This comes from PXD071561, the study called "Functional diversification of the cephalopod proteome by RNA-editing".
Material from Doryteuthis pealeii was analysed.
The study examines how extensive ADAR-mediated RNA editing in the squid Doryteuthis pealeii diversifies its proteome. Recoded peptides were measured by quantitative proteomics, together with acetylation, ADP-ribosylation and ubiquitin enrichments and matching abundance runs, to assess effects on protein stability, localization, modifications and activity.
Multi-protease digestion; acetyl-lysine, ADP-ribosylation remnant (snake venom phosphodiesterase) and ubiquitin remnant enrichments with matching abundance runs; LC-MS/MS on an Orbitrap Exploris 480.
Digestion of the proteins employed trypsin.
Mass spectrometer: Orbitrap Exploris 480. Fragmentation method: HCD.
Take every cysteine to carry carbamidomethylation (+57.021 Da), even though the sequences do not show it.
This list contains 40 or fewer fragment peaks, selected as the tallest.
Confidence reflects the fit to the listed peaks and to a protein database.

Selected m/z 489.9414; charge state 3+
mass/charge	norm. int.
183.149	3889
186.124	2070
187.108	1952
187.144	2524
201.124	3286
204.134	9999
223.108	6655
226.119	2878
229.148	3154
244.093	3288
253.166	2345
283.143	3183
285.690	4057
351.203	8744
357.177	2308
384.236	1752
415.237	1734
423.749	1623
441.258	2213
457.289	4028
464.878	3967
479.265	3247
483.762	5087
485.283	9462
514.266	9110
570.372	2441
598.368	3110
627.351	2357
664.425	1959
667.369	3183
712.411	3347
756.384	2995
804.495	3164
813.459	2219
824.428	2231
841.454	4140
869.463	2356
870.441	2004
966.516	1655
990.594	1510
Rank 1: no peptide assigned
Measured neutral mass: 1466.802 Da